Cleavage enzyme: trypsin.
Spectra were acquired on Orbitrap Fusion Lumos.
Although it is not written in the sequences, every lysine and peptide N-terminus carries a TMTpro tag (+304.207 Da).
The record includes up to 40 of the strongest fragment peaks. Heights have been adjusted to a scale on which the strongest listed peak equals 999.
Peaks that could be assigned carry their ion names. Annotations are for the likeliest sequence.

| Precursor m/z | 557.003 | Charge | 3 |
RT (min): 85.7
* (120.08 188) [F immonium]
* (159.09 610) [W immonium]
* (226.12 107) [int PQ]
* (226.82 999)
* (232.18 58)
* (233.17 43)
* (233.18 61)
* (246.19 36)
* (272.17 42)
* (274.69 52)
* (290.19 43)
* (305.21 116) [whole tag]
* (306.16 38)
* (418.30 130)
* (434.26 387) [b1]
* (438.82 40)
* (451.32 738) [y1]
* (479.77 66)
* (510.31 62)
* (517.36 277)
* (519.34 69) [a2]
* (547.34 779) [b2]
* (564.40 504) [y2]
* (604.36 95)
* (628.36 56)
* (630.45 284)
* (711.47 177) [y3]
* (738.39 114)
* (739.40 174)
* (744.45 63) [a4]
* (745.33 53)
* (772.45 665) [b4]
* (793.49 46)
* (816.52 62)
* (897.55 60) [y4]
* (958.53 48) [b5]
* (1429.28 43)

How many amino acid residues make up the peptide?
Length: 8 residues.

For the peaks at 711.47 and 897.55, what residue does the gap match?
They sit 186.08 apart, and that matches tryptophan (W) (residue mass 186.08).

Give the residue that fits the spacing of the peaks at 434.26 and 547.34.
The gap is 113.08, which matches leucine or isoleucine (L/I), residue mass 113.08.

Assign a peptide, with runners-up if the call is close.
EIPQWFIK
Probability correct: 99%

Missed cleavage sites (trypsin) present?
Missed sites: 0.